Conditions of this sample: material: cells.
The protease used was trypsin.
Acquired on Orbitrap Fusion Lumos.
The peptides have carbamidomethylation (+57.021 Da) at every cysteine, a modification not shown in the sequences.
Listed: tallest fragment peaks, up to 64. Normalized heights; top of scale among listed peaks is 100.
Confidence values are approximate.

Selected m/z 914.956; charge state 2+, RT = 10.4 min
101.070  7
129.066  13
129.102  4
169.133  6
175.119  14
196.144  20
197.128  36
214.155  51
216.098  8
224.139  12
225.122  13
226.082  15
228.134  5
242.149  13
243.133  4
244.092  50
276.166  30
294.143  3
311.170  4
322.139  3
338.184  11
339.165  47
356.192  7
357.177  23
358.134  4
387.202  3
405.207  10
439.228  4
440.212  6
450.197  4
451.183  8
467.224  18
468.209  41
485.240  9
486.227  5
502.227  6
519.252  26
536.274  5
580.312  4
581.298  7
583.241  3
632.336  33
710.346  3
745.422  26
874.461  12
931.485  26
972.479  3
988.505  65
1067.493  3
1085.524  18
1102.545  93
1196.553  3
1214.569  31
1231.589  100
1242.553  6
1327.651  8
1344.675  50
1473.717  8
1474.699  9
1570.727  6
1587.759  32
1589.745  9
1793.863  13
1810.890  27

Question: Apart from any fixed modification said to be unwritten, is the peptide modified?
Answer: Modifications to report: none.

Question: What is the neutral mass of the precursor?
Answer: With 1.00728 as the proton mass, (m/z − 1.00728) × 2 = 1827.897 Da.

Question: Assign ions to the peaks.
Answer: 101.070 a1 | 175.119 y1 | 214.155 a2 | 216.098 NE-28 internal | 224.139 b2-18 | 225.122 b2-17 | 226.082 NE-18 internal | 228.134 IN internal | 242.149 b2 | 243.133 EL internal | 244.092 NE internal | 276.166 y2 | 338.184 b3-18 | 339.165 b3-17 | 356.192 b3 | 357.177 INE internal | 358.134 ENGG internal | 387.202 y3-18 | 405.207 y3 | 467.224 b4-18 | 468.209 b4-17 | 485.240 b4 | 502.227 y4-17 | 519.252 y4 | 580.312 b5-18 | 581.298 b5-17 | 632.336 y5 | 745.422 y6 | 874.461 y7 | 931.485 y8 | 988.505 y9 | 1085.524 y10-17 | 1102.545 y10 | 1214.569 y11-17 | 1231.589 y11 | 1327.651 y12-17 | 1344.675 y12 | 1473.717 y13 | 1570.727 y14-17 | 1587.759 y14

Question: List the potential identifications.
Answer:
1. QINELENGGEILNETR 99%

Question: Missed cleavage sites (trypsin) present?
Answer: None.

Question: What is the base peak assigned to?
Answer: The ion y11 gives the peak at m/z 1231.589; it corresponds to the last 11 residues (ENGGEILNETR), charge 1+.

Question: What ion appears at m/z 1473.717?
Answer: mz=1473.717; ion=y13; description=the last 13 residues (ELENGGEILNETR), charge 1+